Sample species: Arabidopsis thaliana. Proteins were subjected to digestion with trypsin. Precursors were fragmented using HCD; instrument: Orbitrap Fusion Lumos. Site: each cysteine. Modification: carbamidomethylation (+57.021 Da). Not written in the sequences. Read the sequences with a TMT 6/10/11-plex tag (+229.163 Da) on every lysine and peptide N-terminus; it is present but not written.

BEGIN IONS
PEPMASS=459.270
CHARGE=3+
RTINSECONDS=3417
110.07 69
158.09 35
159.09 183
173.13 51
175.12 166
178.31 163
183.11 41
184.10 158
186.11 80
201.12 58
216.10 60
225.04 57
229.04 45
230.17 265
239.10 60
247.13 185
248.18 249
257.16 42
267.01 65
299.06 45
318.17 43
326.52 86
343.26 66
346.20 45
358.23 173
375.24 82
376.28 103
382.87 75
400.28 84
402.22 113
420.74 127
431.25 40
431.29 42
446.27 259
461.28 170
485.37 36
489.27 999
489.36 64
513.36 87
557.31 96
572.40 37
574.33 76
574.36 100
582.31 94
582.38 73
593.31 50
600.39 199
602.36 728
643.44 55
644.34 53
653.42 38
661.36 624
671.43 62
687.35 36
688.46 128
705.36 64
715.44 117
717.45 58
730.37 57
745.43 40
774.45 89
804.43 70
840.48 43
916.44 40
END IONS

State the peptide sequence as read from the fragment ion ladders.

Taking the precursor at m/z 459.270 with its charge of 3+, we get a neutral mass of 1374.788 Da.

In the y series, reading runs from the C-terminus and begins at water plus a proton (19.018):
y1 175.12: +156.10 = R
y3 375.24: +200.12 = a gap that could be L/I + S, or T + V
y4 446.27: +71.03 = A
y5 574.33: +128.06 = Q
y6 661.36: +87.03 = S
y7 774.45: +113.09 = L/I
From the last y ion up to MH+: 601.35 = residues not identified by this step

Starting from a proton (1.007), the b series reads from the N-terminus:
b ion 358.23: +357.22 = a gap that could be Q, or A + G, after taking off the terminal +229.16
b ion 489.27: +131.04 = M
b ion 602.36: +113.09 = L/I
b ion 715.44: +113.08 = L/I

Together the steps give [gap 357.22]MLLSQA[gap 200.12]R, with each open stretch written as its mass. Mass does not tell L from I, so L stands for either.

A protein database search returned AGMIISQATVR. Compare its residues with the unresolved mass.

[+229.1629]-AG accounts for the 357.22 gap (calc. 357.222).
TV accounts for the 200.12 gap (calc. 200.116).
The peptide's calculated mass is 1374.786 Da.

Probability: 0.99
Annotated peaks: 489.27 (b3) | 602.36 (b4) | 661.36 (y6) | 230.17 (intact tag) | 446.27 (y4) | 358.23 (b2) | 461.28 (a3) | 175.12 (y1) | 715.44 (b5) | 574.36 (a4) | 557.31 (y5-NH3) | 774.45 (y7) | 375.24 (y3) | 574.33 (y5) | 216.10 (int(SQ)) | 201.12 (int(IS)) | 644.34 (y6-NH3) | 173.13 (int(IS-CO)) | 257.16 (y2-NH3) | 183.11 (int(IS-H2O)) | 158.09 (y1-NH3)